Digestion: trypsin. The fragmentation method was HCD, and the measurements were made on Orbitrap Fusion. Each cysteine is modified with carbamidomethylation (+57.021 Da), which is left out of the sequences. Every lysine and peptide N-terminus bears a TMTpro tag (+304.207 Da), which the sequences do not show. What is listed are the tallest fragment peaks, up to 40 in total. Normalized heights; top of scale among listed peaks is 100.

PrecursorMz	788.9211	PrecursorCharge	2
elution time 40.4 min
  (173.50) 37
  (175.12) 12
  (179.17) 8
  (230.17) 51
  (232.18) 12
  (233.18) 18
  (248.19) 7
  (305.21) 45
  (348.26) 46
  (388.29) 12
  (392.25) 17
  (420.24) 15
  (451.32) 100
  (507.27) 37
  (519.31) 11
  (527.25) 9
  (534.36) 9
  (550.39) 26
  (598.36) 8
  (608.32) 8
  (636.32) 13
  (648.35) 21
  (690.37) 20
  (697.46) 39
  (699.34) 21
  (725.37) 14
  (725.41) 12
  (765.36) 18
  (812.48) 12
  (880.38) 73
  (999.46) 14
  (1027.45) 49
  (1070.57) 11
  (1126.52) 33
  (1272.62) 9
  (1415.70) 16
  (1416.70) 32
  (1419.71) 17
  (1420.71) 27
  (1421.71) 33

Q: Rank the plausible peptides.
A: SDEEDFVK
ID confidence: almost certain
Alternative assignments: none found

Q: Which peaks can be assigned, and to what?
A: [(451.32, "y1"), (550.39, "y2"), (697.46, "y3"), (812.48, "y4"), (1070.57, "y6"), (392.25, "b1"), (507.27, "b2"), (636.32, "b3"), (765.36, "b4"), (880.38, "b5"), (1027.45, "b6"), (1126.52, "b7"), (608.32, "a3"), (999.46, "a6"), (305.21, "tag ion")]

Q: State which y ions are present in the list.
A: y1, y2, y3, y4 and y6.